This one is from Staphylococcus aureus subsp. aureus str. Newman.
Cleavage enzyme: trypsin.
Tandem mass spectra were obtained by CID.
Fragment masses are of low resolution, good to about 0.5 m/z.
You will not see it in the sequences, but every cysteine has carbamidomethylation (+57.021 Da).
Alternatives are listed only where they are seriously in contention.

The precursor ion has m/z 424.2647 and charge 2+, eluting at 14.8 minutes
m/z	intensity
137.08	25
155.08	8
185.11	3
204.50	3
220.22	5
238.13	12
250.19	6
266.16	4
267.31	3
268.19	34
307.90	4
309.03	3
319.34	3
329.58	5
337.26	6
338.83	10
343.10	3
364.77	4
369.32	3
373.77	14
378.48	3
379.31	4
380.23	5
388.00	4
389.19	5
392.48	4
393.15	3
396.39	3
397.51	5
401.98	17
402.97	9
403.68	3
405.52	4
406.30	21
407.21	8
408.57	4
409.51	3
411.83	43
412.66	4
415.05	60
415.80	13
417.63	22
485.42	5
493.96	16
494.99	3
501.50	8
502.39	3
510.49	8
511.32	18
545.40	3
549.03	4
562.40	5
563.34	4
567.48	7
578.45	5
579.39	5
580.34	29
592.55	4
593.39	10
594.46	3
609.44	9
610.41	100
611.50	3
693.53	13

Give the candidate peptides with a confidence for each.
1. TK(+8.01)VNEIK(+8.01) (confident, 98%)

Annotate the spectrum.
137.08 y1-H2O, 155.08 y1, 220.22 b2-H2O, 238.13 b2, 250.19 y2-H2O, 268.19 y2, 319.34 b3-H2O, 337.26 b3, 373.77 y6^2, 379.31 y3-H2O, 380.23 y3-NH3, 415.05 parent-H2O^2, 511.32 y4, 562.40 b5-H2O, 580.34 b5, 593.39 y5-NH3, 594.46 y5-NH3+i, 610.41 y5, 611.50 y5+i, 693.53 b6